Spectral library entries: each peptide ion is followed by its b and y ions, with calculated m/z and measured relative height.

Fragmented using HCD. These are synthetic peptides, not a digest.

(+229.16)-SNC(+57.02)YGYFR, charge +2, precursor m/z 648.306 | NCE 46
175.119 100 y1
317.202 30 b1
322.187 12 y2
431.245 38 b2
485.251 5 y3
542.272 13 y4
591.276 73 b3
705.336 11 y5
754.339 26 b4
811.361 48 b5
865.366 5 y6
974.424 3 b6
979.409 4 y7

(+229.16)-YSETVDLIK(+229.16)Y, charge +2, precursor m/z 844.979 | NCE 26
393.234 25 b1
480.266 10 b2
539.339 37 y2
609.308 22 b3
652.423 12 y3
710.356 11 b4
754.442 100 b9++
765.507 62 y4
809.424 16 b5
880.534 21 y5
924.451 63 b6
979.603 8 y6
1037.535 18 b7
1080.650 15 y7
1150.619 17 b8
1209.693 5 y8
1296.725 17 y9

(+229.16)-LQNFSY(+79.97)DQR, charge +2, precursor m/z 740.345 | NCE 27
175.119 8 y1
303.178 100 y2
343.254 10 b1
471.313 6 b2
585.356 3 b3
748.266 2 y5
819.456 2 b5
895.335 2 y6
1009.378 3 y7
1062.486 1 b6
1177.513 33 b7
1305.571 2 b8

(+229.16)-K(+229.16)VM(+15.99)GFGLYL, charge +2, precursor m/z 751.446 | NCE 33
132.102 2 y1
295.165 28 y2
445.780 4 b4++
519.315 17 b5++
547.825 49 b6++
587.428 9 b1
604.367 100 b7++
685.899 58 b8++
833.532 2 b3
1037.622 2 b5
1094.643 3 b6
1207.727 5 b7